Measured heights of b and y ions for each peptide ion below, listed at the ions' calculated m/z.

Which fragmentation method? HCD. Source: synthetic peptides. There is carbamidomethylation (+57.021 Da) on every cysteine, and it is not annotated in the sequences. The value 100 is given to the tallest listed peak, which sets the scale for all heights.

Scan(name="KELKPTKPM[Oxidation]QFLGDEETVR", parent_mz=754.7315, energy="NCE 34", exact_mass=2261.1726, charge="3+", data=[
    (175.119, 100, "y1"),
    (258.145, 11, "b2"),
    (371.229, 15, "b3"),
    (633.320, 20, "y5"),
    (672.871, 62, "b11++"),
    (719.338, 13, "y12++"),
    (805.369, 28, "y7"),
    (882.435, 24, "y15++"),
    (918.453, 13, "y8"),
    (946.483, 11, "y16++"),
    (1067.546, 16, "y18++")
])

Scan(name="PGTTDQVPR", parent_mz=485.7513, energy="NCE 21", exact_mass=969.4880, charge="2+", data=[
    (155.081, 37, "b2"),
    (175.119, 5, "y1"),
    (256.129, 30, "b3"),
    (272.172, 62, "y2"),
    (357.177, 14, "b4"),
    (371.240, 20, "y3"),
    (408.714, 13, "y7++"),
    (472.204, 81, "b5"),
    (499.299, 100, "y4"),
    (600.262, 5, "b6"),
    (614.326, 38, "y5"),
    (699.331, 30, "b7"),
    (715.373, 51, "y6"),
    (816.421, 68, "y7"),
    (873.442, 80, "y8")
])

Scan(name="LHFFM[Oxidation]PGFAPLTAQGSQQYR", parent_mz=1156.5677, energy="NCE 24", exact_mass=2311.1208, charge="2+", data=[
    (175.119, 6, "y1"),
    (251.150, 23, "b2"),
    (338.182, 3, "y2"),
    (398.219, 29, "b3"),
    (466.241, 3, "y3"),
    (545.287, 15, "b4"),
    (594.299, 2, "y4"),
    (692.323, 86, "b5"),
    (738.353, 9, "y6"),
    (789.375, 3, "b6"),
    (810.910, 10, "y15++"),
    (846.397, 4, "b7"),
    (866.411, 9, "y7"),
    (884.428, 3, "y16++"),
    (937.449, 10, "y8"),
    (957.962, 3, "y17++"),
    (993.465, 18, "b8"),
    (1031.496, 22, "y18++"),
    (1038.496, 10, "y9"),
    (1064.502, 40, "b9"),
    (1100.026, 18, "y19++"),
    (1248.633, 58, "y11"),
    (1274.639, 6, "b11"),
    (1319.670, 26, "y12"),
    (1375.687, 4, "b12"),
    (1446.724, 3, "b13"),
    (1466.739, 4, "y13"),
    (1523.760, 6, "y14"),
    (1574.782, 3, "b14"),
    (1620.813, 100, "y15"),
    (1767.848, 11, "y16"),
    (1914.917, 11, "y17")
])

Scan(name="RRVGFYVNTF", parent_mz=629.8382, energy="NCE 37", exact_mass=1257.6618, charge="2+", data=[
    (166.086, 46, "y1"),
    (267.134, 53, "y2"),
    (308.688, 16, "b5++"),
    (313.210, 7, "b2"),
    (381.177, 3, "y3"),
    (390.219, 69, "b6++"),
    (412.278, 2, "b3"),
    (439.753, 34, "b7++"),
    (469.299, 3, "b4"),
    (480.245, 2, "y4"),
    (496.775, 100, "b8++"),
    (547.299, 19, "b9++"),
    (616.368, 10, "b5"),
    (779.431, 21, "b6"),
    (878.500, 14, "b7"),
    (992.542, 11, "b8"),
    (1102.568, 4, "y9")
])

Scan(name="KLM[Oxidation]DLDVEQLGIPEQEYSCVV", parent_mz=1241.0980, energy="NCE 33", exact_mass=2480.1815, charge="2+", data=[
    (118.086, 2, "y1"),
    (217.155, 4, "y2"),
    (377.185, 16, "y3"),
    (389.222, 5, "b3"),
    (464.217, 6, "y4"),
    (504.249, 11, "b4"),
    (617.333, 15, "b5"),
    (627.281, 5, "y5"),
    (629.821, 4, "b11++"),
    (686.363, 5, "b12++"),
    (732.360, 26, "b6"),
    (756.323, 4, "y6"),
    (831.428, 28, "b7"),
    (884.382, 12, "y7"),
    (927.961, 5, "b16++"),
    (960.471, 28, "b8"),
    (1088.529, 23, "b9"),
    (1110.477, 100, "y9"),
    (1201.613, 35, "b10"),
    (1258.635, 25, "b11"),
    (1280.583, 3, "y11"),
    (1371.719, 80, "b12")
])